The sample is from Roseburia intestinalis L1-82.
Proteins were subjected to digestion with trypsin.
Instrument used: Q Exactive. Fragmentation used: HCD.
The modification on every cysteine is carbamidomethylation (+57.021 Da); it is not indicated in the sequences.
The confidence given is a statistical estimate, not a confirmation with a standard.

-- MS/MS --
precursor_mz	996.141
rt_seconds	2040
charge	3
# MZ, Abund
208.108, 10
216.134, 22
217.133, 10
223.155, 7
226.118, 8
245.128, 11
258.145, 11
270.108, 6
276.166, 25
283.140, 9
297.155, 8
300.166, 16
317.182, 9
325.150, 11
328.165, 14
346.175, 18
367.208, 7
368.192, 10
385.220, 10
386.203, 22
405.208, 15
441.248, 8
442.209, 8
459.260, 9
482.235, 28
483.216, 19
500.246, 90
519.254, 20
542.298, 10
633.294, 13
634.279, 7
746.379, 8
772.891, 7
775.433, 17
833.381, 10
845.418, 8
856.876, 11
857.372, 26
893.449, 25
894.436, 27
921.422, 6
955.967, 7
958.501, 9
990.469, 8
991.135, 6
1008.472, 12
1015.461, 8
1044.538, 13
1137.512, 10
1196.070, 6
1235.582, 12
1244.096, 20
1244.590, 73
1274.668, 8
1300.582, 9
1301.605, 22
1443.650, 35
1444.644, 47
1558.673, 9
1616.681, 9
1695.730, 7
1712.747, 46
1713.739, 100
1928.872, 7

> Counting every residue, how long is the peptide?
Number of residues: 27.

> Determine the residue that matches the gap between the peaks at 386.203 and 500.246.
The two peaks differ by 114.043; this matches asparagine (N), residue mass 114.043.

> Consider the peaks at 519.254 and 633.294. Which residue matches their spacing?
The two peaks differ by 114.040; this matches asparagine (N), residue mass 114.043.

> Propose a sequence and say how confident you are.
AEGKNPFTLTSKPGDGSYQDFLNNETR - very strong

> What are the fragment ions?
int SK at 216.134, int PF-CO at 217.133, int PF at 245.128, int PGD at 270.108, y2 at 276.166, int GKN at 300.166, int TSK at 317.182, int PFT-H2O at 328.165, int PFT at 346.175, b4-H2O at 368.192, b4 at 386.203, y3 at 405.208, int PFTL at 459.260, b5-H2O at 482.235, b5-NH3 at 483.216, b5 at 500.246, y4 at 519.254, y5 at 633.294, y6 at 746.379, b8 at 845.418, y15++ at 856.876, y7 at 893.449, b9 at 958.501, prec-NH3+++ at 990.469, y8 at 1008.472, y22-NH3++ at 1235.582, y22++ at 1244.096, b12 at 1274.668, y12 at 1443.650, y12 13C at 1444.644, y13 at 1558.673, y15-NH3 at 1695.730, y15 at 1712.747

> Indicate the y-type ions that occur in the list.
y2, y3, y4, y5, y6, y7, y8, y12, y13, y15 and y22.

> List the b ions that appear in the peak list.
b4, b5, b8, b9 and b12.

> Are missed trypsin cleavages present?
Missed cleavages: 1; C-terminal to K4.